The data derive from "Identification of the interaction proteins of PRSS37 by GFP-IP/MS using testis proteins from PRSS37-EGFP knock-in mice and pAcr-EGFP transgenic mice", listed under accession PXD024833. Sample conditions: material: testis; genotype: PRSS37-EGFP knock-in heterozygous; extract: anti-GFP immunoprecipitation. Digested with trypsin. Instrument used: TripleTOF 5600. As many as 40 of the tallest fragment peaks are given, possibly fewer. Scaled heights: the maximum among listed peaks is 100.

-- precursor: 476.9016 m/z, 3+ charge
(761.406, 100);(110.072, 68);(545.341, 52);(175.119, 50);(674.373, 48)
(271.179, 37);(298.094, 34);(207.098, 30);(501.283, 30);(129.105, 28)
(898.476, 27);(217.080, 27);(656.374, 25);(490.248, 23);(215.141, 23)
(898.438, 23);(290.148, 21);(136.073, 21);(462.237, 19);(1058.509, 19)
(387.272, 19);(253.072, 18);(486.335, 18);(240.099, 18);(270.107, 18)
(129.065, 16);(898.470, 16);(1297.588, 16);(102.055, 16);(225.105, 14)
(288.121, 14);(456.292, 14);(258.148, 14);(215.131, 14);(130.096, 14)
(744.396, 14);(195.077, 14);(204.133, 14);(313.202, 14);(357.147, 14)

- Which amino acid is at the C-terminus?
  The residue is arginine (R).

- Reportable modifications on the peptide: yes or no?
  Yes, modified as follows: carbamidomethylation on C4.

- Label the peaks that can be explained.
  175.119 y1 +R, 387.272 y3 +VL, 545.341 y5 +AS, 898.476 y8 +HSE, 1058.509 y9 +C[Carbamidomethyl], 271.179 y2-NH3, 456.292 y4-H2O, 656.374 y6-H2O, 744.396 y7-NH3, 1297.588 y11-H2O, 215.141 a2, 217.080 SE internal, 270.107 SEA-H2O internal, 288.121 SEA internal, 102.055 E immonium, 110.072 H immonium

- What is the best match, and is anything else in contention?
  LEQC[Carbamidomethyl]HSEASVLR (99%)

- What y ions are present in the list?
  y1, y3, y5, y8 and y9.

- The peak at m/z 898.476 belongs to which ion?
  Peak at m/z 898.476, assigned y8: the last 8 residues (HSEASVLR), charge 1+.

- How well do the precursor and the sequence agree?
  Calculated m/z 476.9015 implies an error of +0.2 ppm.

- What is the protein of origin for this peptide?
  Acrosin-binding protein (Acrbp, Q3V140), residues 379 to 390.